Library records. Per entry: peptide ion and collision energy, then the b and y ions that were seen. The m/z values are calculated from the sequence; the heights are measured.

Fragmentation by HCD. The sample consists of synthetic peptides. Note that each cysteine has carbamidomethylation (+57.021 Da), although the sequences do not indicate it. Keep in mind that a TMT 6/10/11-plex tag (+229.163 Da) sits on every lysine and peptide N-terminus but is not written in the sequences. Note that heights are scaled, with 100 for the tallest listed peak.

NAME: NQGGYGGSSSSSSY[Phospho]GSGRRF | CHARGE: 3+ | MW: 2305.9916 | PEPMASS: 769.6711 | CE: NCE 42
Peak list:
1096.457 -- 9.0 "y9" | 1037.485 -- 11.0 "b9" | 950.453 -- 15.0 "b8" | 863.421 -- 37.0 "b7" | 806.399 -- 31.0 "b6"
749.378 -- 46.0 "b5" | 592.248 -- 8.0 "y10²⁺" | 586.315 -- 100.0 "b4" | 548.732 -- 6.0 "y9²⁺" | 529.293 -- 20.0 "b3"
472.272 -- 22.0 "b2" | 344.213 -- 30.0 "b1" | 340.185 -- 13.0 "y6²⁺" | 322.187 -- 12.0 "y2" | 311.675 -- 6.0 "y5²⁺"
$$$$

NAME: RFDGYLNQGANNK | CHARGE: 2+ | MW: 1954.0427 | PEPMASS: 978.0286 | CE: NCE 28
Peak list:
1307.691 -- 29.0 "y10" | 1223.637 -- 2.0 "b8" | 1095.578 -- 4.0 "b7" | 1087.606 -- 2.0 "y8" | 981.536 -- 5.0 "b6"
974.522 -- 7.0 "y7" | 868.451 -- 3.0 "b5" | 860.479 -- 5.0 "y6" | 790.394 -- 2.0 "b12²⁺" | 732.420 -- 10.0 "y5"
705.388 -- 1.0 "b4" | 675.399 -- 3.0 "y4" | 648.367 -- 100.0 "b3" | 604.362 -- 8.0 "y3" | 533.340 -- 3.0 "b2"
490.319 -- 8.0 "y2" | 386.271 -- 10.0 "b1" | 376.276 -- 13.0 "y1"
$$$$

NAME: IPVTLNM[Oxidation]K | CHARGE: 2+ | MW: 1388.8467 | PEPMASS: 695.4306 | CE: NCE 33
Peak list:
1047.607 -- 27.0 "y7" | 950.554 -- 2.0 "y6" | 867.550 -- 1.0 "b6" | 851.486 -- 4.0 "y5" | 753.507 -- 2.0 "b5"
750.438 -- 1.0 "y4" | 640.423 -- 3.0 "b4" | 637.354 -- 4.0 "y3" | 539.375 -- 4.0 "b3" | 524.307 -- 8.0 "y7²⁺"
523.311 -- 2.0 "y2" | 440.307 -- 2.0 "b2" | 426.247 -- 1.0 "y5²⁺" | 376.276 -- 7.0 "y1" | 343.254 -- 100.0 "b1"
$$$$

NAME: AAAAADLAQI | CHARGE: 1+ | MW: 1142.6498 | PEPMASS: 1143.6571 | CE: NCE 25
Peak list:
1012.562 -- 64.0 "b9" | 884.504 -- 89.0 "b8" | 843.457 -- 3.0 "y9" | 813.467 -- 75.0 "b7" | 772.420 -- 1.0 "y8"
701.383 -- 1.0 "y7" | 700.383 -- 100.0 "b6" | 585.356 -- 34.0 "b5" | 514.319 -- 31.0 "b4" | 443.282 -- 20.0 "b3"
372.244 -- 13.0 "b2" | 301.207 -- 9.0 "b1" | 260.160 -- 1.0 "y2"
$$$$

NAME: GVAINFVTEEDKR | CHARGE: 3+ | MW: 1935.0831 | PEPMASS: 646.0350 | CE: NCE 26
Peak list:
1404.721 -- 15.0 "b11" | 1289.694 -- 1.0 "b10" | 1160.651 -- 2.0 "b9" | 1006.537 -- 3.0 "y6" | 930.561 -- 3.0 "b7"
905.489 -- 1.0 "y5" | 881.493 -- 7.0 "b12²⁺" | 831.493 -- 6.0 "b6" | 825.457 -- 2.0 "y12²⁺" | 775.922 -- 5.0 "y11²⁺"
740.404 -- 2.0 "y10²⁺" | 684.424 -- 11.0 "b5" | 683.862 -- 2.0 "y9²⁺" | 626.840 -- 1.0 "y8²⁺" | 570.381 -- 4.0 "b4"
553.306 -- 1.0 "y7²⁺" | 532.377 -- 2.0 "y2" | 503.772 -- 2.0 "y6²⁺" | 457.297 -- 3.0 "b3" | 388.727 -- 11.0 "y4²⁺"
386.260 -- 3.0 "b2" | 324.206 -- 9.0 "y3²⁺" | 287.192 -- 2.0 "b1" | 266.692 -- 100.0 "y2²⁺" | 175.119 -- 6.0 "y1"
$$$$

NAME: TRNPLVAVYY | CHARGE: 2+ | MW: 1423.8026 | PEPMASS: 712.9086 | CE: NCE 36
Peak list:
1243.736 -- 2.0 "b9" | 1080.673 -- 17.0 "b8" | 981.604 -- 37.0 "b7" | 910.567 -- 11.0 "b6" | 811.499 -- 7.0 "b5"
698.415 -- 1.0 "b4" | 622.372 -- 8.0 "b9²⁺" | 601.362 -- 4.0 "b3" | 540.840 -- 35.0 "b8²⁺" | 491.306 -- 100.0 "b7²⁺"
487.319 -- 3.0 "b2" | 455.787 -- 47.0 "b6²⁺" | 406.253 -- 21.0 "b5²⁺" | 345.145 -- 15.0 "y2" | 182.081 -- 6.0 "y1"
$$$$

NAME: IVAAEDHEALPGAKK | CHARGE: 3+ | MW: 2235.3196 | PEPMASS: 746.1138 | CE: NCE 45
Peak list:
1165.605 -- 2.0 "b9" | 1142.766 -- 1.0 "y7" | 1094.568 -- 4.0 "b8" | 1071.729 -- 2.0 "y6" | 965.525 -- 5.0 "b7"
958.645 -- 26.0 "y5" | 861.592 -- 6.0 "y4" | 828.466 -- 100.0 "b6" | 733.534 -- 5.0 "y2" | 713.440 -- 21.0 "b5"
584.397 -- 26.0 "b4" | 547.788 -- 14.0 "b8²⁺" | 536.368 -- 1.0 "y6²⁺" | 513.360 -- 37.0 "b3" | 483.266 -- 24.0 "b7²⁺"
479.826 -- 11.0 "y5²⁺" | 442.323 -- 34.0 "b2" | 431.300 -- 2.0 "y4²⁺" | 376.276 -- 20.0 "y1" | 343.254 -- 47.0 "b1"
$$$$

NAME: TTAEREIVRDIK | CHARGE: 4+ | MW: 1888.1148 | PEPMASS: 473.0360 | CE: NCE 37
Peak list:
788.446 -- 4.0 "b5" | 757.430 -- 2.0 "b11²⁺" | 700.888 -- 3.0 "b10²⁺" | 632.345 -- 24.0 "b4" | 604.387 -- 25.0 "y3"
565.324 -- 26.0 "b8²⁺" | 551.345 -- 61.0 "y7²⁺" | 520.309 -- 10.0 "y11³⁺" | 515.790 -- 42.0 "b7²⁺" | 505.289 -- 5.0 "b11³⁺"
503.303 -- 41.0 "b3" | 489.360 -- 42.0 "y2" | 486.824 -- 41.0 "y6²⁺" | 486.626 -- 5.0 "y10³⁺" | 467.595 -- 81.0 "b10³⁺"
459.248 -- 33.0 "b6²⁺" | 432.266 -- 34.0 "b2" | 430.282 -- 25.0 "y5²⁺" | 429.252 -- 17.0 "b9³⁺" | 419.933 -- 43.0 "y8³⁺"
394.727 -- 20.0 "b5²⁺" | 380.748 -- 9.0 "y4²⁺" | 376.276 -- 100.0 "y1" | 331.218 -- 10.0 "b1"
$$$$

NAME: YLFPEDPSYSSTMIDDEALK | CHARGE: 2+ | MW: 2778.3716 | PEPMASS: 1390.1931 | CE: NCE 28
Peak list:
1785.878 -- 25.0 "y14" | 1438.730 -- 5.0 "y11" | 1264.666 -- 2.0 "y9" | 1178.593 -- 2.0 "b8" | 1163.618 -- 2.0 "y8"
1137.538 -- 4.0 "y18²⁺" | 1064.004 -- 8.0 "y17²⁺" | 1032.578 -- 5.0 "y7" | 994.508 -- 100.0 "b6" | 919.493 -- 6.0 "y6"
879.481 -- 10.0 "b5" | 804.466 -- 10.0 "y5" | 689.440 -- 17.0 "y4" | 653.386 -- 59.0 "b3" | 560.397 -- 6.0 "y3"
506.318 -- 25.0 "b2" | 489.360 -- 4.0 "y2" | 393.234 -- 12.0 "b1" | 376.276 -- 16.0 "y1"
$$$$

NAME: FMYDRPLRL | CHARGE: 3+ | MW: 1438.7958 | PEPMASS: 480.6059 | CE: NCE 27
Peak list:
786.369 -- 20.0 "b4" | 508.279 -- 30.0 "b2" | 498.340 -- 50.0 "y4" | 471.739 -- 40.0 "b5²⁺" | 377.239 -- 10.0 "b1"
327.724 -- 100.0 "y5²⁺"
$$$$